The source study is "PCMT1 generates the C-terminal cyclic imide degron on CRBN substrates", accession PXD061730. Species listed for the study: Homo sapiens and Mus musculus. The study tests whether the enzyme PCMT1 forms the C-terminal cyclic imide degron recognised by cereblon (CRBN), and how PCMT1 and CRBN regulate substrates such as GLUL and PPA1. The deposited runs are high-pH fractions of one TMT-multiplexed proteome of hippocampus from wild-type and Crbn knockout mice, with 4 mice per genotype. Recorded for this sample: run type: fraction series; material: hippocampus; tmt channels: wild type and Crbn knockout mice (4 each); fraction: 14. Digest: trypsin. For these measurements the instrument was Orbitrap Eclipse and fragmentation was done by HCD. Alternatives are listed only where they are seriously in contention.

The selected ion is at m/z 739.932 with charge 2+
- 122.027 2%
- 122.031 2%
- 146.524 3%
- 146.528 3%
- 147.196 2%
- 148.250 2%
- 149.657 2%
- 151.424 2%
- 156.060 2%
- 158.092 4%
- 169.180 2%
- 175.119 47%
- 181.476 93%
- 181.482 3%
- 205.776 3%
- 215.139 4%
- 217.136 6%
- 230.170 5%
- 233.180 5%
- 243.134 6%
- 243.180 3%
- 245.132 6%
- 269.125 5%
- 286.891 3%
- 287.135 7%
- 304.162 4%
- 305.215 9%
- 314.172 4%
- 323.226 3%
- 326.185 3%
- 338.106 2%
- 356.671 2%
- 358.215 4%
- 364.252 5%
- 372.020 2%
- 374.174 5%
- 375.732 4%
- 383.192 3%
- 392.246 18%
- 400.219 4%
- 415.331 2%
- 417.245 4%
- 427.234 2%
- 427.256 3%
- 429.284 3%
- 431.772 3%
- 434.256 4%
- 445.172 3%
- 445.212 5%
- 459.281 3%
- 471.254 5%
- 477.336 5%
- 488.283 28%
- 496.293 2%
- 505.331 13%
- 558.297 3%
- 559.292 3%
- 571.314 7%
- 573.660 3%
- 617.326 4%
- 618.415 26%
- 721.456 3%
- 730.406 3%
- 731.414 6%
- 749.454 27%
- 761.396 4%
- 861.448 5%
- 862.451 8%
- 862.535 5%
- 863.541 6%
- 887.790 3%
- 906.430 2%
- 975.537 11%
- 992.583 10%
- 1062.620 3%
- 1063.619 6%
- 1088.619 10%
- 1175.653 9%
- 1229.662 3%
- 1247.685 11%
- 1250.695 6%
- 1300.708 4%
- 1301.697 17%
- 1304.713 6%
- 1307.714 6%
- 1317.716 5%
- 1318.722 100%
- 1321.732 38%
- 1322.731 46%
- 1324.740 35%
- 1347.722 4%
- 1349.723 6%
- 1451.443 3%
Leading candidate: [TMTpro]-SIIMLEALER
Conf.: firm
Modifications: a TMTpro tag on the N-terminus | Cleavages seen: 9 of 9 | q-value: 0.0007 | Observed mass: 1477.849 Da | Termini: one end was not made by the enzyme
Annotation:
- 158.092: y1-NH3
- 175.119: y1
- 287.135: y2-NH3
- 304.162: y2
- 305.215: whole tag
- 314.172: internal LEA
- 358.215: internal IIM
- 364.252: a1
- 374.174: internal MLE
- 392.246: b1
- 400.219: y3-NH3
- 417.245: y3
- 427.256: internal LEAL
- 445.212: internal MLEA
- 471.254: y4-NH3
- 477.336: a2
- 488.283: y4
- 505.331: b2
- 617.326: y5
- 618.415: b3
- 721.456: a4
- 730.406: y6
- 731.414: precursor-NH3 2+
- 749.454: b4
- 861.448: y7
- 862.535: b5
- 1062.620: b7